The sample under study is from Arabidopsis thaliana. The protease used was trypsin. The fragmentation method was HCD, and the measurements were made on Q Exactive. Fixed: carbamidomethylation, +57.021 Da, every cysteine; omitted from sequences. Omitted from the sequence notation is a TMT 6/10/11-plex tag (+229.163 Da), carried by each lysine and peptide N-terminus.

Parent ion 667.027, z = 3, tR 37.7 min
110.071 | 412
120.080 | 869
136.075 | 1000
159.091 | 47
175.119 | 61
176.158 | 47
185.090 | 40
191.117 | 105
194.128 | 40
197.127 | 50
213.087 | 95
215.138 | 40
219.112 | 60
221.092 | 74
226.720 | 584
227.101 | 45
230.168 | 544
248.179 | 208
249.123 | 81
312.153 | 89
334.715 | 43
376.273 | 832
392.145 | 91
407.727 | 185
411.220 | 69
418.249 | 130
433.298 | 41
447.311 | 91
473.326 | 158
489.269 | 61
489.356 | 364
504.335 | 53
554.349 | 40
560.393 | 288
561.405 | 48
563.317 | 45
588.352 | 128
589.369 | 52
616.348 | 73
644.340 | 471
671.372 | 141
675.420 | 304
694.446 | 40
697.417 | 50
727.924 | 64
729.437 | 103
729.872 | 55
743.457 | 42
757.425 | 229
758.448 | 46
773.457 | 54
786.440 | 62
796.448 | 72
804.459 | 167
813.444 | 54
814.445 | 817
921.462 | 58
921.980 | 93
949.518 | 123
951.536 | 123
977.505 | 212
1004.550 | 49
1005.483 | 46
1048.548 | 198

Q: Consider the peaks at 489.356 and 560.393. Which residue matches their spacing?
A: The peaks are 71.037 apart, matching alanine (A) with residue mass 71.037.

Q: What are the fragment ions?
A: 376.273 is y1 | 489.356 is y2 | 560.393 is y3 | 675.420 is y4 | 804.459 is y5 | 951.536 is y6 | 418.249 is b2 | 644.340 is b4 | 757.425 is b5 | 814.445 is b6 | 977.505 is b7 | 1048.548 is b8 | 1004.550 is y7-18 | 616.348 is a4 | 729.437 is a5 | 786.440 is a6 | 949.518 is a7 | 185.090 is SP internal | 191.117 is AF-28 internal | 219.112 is AF internal | 221.092 is GY internal | 227.101 is PE internal | 392.145 is FED internal | 120.080 is imm F | 136.075 is imm Y | 230.168 is whole tag | 561.405 is y3 isotope

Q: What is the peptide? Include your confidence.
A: TSPEIGYAFEDALK
Confidence: 0.99

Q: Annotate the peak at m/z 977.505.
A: m/z 977.505 corresponds to b7, i.e. the first 7 residues (TSPEIGY), charge 1+.